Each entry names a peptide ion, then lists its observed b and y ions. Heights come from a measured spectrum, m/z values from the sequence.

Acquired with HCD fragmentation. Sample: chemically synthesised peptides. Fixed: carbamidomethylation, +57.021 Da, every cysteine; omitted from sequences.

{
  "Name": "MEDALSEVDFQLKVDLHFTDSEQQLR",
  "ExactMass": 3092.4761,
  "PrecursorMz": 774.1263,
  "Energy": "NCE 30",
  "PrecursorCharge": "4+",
  "mzs": [175.12,261.09,376.12,447.15,544.32,560.24,630.80,673.36,687.34,702.03,744.86,760.39,773.40,794.39,816.41,845.42,858.44,875.42,883.12,906.80,914.98,945.14,976.47,1052.54,1110.04,1110.06,1123.54,1159.59,1267.63,1373.68],
  "intensities": [26,78,77,40,9,14,26,18,72,19,24,34,26,18,18,100,29,23,58,20,28,42,68,46,45,45,76,29,32,13],
  "ann": ["y1","b2","b3","b4","y4","b5","y10(2+)","y5","y11(2+)","y17(3+)","y12(2+)","y6","y19(3+)","y13(2+)","y20(3+)","y21(3+)","y14(2+)","y7","y22(3+)","y23(3+)","y15(2+)","y24(3+)","y8","y17(2+)","b19(2+)","y18(2+)","y9","y19(2+)","y21(2+)","y11"]
}

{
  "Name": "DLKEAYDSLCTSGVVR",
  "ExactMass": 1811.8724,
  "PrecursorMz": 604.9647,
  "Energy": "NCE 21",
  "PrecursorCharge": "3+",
  "mzs": [175.12,229.12,259.16,274.19,309.68,357.21,373.26,389.70,418.20,430.28,446.24,461.71,486.26,489.76,517.31,518.25,547.27,557.29,598.27,618.36,628.80,648.79,720.36,770.35,778.39,792.89,835.38,891.47,922.42,978.50,1035.50,1195.53],
  "intensities": [6,7,2,9,11,2,4,46,4,35,14,19,2,3,50,11,3,8,10,87,3,3,9,2,100,5,12,7,42,2,22,5],
  "ann": ["y1","b2","y5(2+)","y2","y6(2+)","b3","y3","y7(2+)","b7(2+)","y4","y8(2+)","b8(2+)","b4","y9(2+)","y5","b9(2+)","y10(2+)","b5","b10(2+)","y6","y11(2+)","b11(2+)","b6","b14(2+)","y7","y14(2+)","b7","y8","b8","y9","b9","b10"]
}

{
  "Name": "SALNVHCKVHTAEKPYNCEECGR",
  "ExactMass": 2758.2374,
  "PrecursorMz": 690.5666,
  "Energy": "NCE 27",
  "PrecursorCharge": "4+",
  "mzs": [159.08,272.16,485.27,521.21,573.80,584.25,622.33,650.26,756.81,759.00,792.02,807.34,810.29,830.04,867.73,875.87,924.33,1184.45],
  "intensities": [15,22,26,22,47,31,16,18,25,82,45,57,20,100,39,33,27,21],
  "ann": ["b2","b3","b5","y4","b10(2+)","y14(3+)","b6","y5","y12(2+)","y18(3+)","y19(3+)","y13(2+)","y6","y20(3+)","y21(3+)","y14(2+)","y7","y9"]
}